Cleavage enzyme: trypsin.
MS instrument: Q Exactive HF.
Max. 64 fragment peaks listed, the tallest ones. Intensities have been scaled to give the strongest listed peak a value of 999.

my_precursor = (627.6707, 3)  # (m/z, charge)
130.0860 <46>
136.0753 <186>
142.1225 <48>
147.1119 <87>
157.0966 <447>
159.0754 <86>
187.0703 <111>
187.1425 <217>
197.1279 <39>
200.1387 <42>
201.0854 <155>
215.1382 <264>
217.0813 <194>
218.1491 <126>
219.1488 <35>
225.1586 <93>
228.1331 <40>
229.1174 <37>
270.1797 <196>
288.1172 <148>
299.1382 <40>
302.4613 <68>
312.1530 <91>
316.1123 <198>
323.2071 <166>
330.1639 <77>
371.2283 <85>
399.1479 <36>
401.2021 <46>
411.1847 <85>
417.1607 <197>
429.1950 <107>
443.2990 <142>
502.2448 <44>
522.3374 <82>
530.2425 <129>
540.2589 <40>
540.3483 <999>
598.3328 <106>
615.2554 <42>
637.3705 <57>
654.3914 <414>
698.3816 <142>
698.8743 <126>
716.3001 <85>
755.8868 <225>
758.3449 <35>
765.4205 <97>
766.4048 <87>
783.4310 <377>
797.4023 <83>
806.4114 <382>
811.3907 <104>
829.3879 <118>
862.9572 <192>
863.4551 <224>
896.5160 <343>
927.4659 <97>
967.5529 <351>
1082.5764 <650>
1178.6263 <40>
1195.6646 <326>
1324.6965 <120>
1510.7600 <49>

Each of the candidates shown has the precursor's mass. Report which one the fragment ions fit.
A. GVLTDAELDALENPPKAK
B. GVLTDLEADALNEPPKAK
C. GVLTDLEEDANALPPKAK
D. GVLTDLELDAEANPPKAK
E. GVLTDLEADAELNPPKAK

Option A. Matched b and y fragment ions: 20 for A, 16 for B, 12 for C, 13 for D and 16 for E.

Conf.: very strong, 99%
Annotation: 147.1119: y1+, 218.1491: y2+, 443.2990: y4+, 540.3483: y5+, 654.3914: y6+, 783.4310: y7+, 896.5160: y8+, 967.5529: y9+, 1082.5764: y10+, 1195.6646: y11+, 598.3328: y11++, 1324.6965: y12+, 698.3816: y13++, 1510.7600: y14+, 755.8868: y14++, 806.4114: y15++, 862.9572: y16++, 157.0966: b2+, 270.1797: b3+, 371.2283: b4+, 130.0860: y1-NH3+, 200.1387: y2-H2O+, 637.3705: y6-NH3+, 765.4205: y7-H2O+, 766.4048: y7-NH3+, 1178.6263: y11-NH3+, 797.4023: y15-H2O++, 159.0754: int DA-CO, 187.0703: int DA, 187.1425: int LT-CO, 197.1279: int LT-H2O, 201.0854: int AE, 215.1382: int LT, 217.0813: int TD, 229.1174: int LD, 288.1172: int TDA, 312.1530: int LTD-H2O, 316.1123: int DAE, 323.2071: int PPK, 330.1639: int LTD, 401.2021: int LTDA, 417.1607: int TDAE, 429.1950: int DAEL, 863.4551: y16++ 13C